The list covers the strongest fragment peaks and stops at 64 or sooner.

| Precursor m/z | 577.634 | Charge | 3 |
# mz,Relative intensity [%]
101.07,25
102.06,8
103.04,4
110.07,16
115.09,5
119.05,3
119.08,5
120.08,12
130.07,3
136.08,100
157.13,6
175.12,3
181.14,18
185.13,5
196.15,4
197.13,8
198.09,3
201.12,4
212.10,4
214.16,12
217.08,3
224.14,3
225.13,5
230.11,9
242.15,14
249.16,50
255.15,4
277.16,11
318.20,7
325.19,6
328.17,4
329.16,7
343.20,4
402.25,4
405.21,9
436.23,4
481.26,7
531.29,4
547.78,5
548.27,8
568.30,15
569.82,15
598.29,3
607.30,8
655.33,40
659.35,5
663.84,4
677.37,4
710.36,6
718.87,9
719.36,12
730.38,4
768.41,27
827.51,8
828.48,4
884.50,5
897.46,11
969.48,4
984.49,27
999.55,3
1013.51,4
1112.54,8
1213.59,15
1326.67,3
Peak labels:
- immonium Q, 101.07
- immonium E, 102.06
- immonium H, 110.07
- immonium Y, 136.08
- y1, 181.14
- int. LS, 201.12
- int. TQ-H2O, 212.10
- int. LQ-CO, 214.16
- int. SE, 217.08
- int. TQ, 230.11
- int. LQ, 242.15
- a2, 249.16
- b2, 277.16
- y2, 318.20
- int. QLT-H2O, 325.19
- y5++, 328.17
- int. QLT, 343.20
- b3, 405.21
- y3, 481.26
- y9-H2O++, 547.78
- y9-NH3++, 548.27
- y4, 568.30
- y10-H2O++, 598.29
- y10++, 607.30
- y5, 655.33
- y11++, 663.84
- y12-H2O++, 718.87
- y12-NH3++, 719.36
- b6-NH3, 730.38
- y6, 768.41
- y7, 897.46
- y8, 984.49
- y9, 1112.54
- y10, 1213.59
- y11, 1326.67
Hits:
- YLQLTQSELSSYHR(+6) (confident, 99%)
Modified residues: a heavy SILAC label on R14 | Elemental formula: C70[13C]6H117N21O25 | Matched intensity: 77% | Bonds covered: 12 of 13 | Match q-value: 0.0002 | Protein match: Tetratricopeptide repeat protein 9C (TTC9C, Q8N5M4) | Protein's organism: Homo sapiens | Measured neutral mass: 1729.880 Da | Residues the ladder does not order: Y1-L2

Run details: The specimen is from Homo sapiens. Sample details: strain: SNU-16; material: cells; health: stomach cancer; fraction: fraction 6. The protein sample was treated with trypsin for digestion. The instrument in this experiment was Q Exactive; ions were fragmented by HCD.